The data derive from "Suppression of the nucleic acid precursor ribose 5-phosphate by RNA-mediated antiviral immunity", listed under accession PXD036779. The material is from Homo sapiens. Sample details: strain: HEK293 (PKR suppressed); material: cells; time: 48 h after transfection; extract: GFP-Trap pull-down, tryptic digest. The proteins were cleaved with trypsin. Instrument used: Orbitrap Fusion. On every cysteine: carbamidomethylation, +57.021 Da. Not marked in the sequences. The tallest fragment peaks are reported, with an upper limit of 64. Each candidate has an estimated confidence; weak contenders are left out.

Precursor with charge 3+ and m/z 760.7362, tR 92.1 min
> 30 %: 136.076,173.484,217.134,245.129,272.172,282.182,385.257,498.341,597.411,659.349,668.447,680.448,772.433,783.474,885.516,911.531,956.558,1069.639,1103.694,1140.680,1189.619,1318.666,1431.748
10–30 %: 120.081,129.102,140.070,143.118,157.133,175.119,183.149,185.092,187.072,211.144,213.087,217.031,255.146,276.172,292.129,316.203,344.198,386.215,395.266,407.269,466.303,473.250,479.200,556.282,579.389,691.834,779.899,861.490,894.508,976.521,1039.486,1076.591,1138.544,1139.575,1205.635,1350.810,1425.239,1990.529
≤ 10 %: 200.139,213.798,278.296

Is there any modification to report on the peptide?
No, none.

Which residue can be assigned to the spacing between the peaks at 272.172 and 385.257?
gap=113.085; residue=leucine or isoleucine (L/I); residue mass=113.084

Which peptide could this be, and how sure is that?
1. ETPFVFKLEDYQDAVIIPR, probability 99%

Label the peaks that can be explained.
120.081,Imm-F
136.076,Imm-Y
175.119,y1
213.087,b2-H2O
255.146,y2-NH3
272.172,y2
344.198,int PFV
385.257,y3
498.341,y4
556.282,b5-H2O
597.411,y5
668.447,y6
783.474,y7
894.508,y8-NH3
911.531,y8
1189.619,y10
1318.666,y11
1431.748,y12

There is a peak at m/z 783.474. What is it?
The signal at m/z 783.474 is annotated y7: the last 7 residues (DAVIIPR), charge 1+.